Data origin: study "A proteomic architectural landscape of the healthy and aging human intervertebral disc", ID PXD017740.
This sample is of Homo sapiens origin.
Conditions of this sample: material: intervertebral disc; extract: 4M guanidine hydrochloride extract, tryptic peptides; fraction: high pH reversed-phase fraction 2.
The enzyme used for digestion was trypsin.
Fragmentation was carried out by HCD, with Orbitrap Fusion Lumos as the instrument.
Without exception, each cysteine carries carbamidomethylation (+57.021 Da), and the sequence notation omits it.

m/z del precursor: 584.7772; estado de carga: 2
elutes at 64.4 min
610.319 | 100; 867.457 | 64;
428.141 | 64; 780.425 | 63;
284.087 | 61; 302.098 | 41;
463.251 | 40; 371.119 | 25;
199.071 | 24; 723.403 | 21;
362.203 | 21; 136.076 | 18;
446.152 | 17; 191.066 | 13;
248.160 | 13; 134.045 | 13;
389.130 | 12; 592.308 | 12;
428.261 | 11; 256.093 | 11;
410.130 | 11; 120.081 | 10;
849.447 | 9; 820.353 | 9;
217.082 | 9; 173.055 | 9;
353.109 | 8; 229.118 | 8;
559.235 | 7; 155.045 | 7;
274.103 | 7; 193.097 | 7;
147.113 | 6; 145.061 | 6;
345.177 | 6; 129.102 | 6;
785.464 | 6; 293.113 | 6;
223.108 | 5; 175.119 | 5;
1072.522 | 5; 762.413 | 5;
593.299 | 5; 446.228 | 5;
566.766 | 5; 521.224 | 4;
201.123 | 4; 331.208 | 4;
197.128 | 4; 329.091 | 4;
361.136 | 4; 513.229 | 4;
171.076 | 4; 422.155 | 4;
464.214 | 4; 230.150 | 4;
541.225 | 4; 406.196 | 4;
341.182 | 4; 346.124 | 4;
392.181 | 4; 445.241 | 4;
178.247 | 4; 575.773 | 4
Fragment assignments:
y1 +K 147.113
y2 +T 248.160
y3 +N 362.203
y4 +T 463.251
y5 +F 610.319
y6 +I 723.403
y7 +G 780.425
y8 +S 867.457
b2 +[Formyl]-GS 173.055
b3 +E 302.098
b4 +S 389.130
b5 +G 446.152
b6 +I 559.235
y1-H2O 129.102
y2-H2O 230.150
y3-NH3 345.177
y4-H2O 445.241
y4-NH3 446.228
y5-H2O 592.308
y7-H2O 762.413
y8-H2O 849.447
b2-H2O 155.045
b3-H2O 284.087
b4-H2O 371.119
b5-H2O 428.141
b6-H2O 541.225
a2 145.061
a3 274.103
a4 361.136
parent-H2O++ 575.773
int. SE-H2O 199.071
int. SE 217.082
int. FTNT 464.214
imm. F 120.081
Sequences that fit:
  [Formyl]-GSESGIFTNTK, probability 0.90
Calculated monoisotopic mass: 1167.5408 Da | Explained intensity: 78% | Bond coverage: 9 of 10 | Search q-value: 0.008 | Protein: Fibrinogen alpha chain (FGA, P02671) | Protein positions: 548-558 | Protein's organism: Homo sapiens | Stretches of unproven order: G1-S2